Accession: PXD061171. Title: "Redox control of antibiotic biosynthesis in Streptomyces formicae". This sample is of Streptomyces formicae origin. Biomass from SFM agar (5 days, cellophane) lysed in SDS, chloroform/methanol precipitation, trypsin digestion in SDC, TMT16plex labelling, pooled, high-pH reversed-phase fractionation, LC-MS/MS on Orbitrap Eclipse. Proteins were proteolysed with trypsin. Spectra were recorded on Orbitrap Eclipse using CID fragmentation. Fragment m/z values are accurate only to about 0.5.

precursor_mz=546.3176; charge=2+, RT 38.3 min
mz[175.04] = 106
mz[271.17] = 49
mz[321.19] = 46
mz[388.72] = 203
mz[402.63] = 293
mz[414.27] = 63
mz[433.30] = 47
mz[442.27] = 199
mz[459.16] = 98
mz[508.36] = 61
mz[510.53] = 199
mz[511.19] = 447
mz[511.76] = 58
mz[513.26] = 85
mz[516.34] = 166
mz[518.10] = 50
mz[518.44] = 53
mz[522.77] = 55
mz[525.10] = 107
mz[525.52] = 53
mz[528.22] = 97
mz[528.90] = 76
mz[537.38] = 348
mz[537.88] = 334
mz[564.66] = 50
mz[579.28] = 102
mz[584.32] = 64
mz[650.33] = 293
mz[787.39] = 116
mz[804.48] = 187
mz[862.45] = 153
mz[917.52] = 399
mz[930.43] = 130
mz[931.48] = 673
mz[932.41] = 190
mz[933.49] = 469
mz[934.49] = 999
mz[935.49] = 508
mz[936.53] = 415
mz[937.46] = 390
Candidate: [TMTpro]-HAAGYLR (confident)
Matched intensity: 29%
Bond coverage: 6 of 6
Species: Streptomyces formicae
Measured neutral mass: 1090.621 Da
Order taken from the database: none
Explained peaks:
y1 175.04
y2-NH3 271.17
b4^2+ 321.19
b5^2+ 402.63
a1 414.27
y3-H2O 433.30
b1 442.27
b6^2+ 459.16
y4 508.36
b2 513.26
precursor-H2O^2+ 537.38
y5 579.28
b3 584.32
y6 650.33
b5 804.48
b6 917.52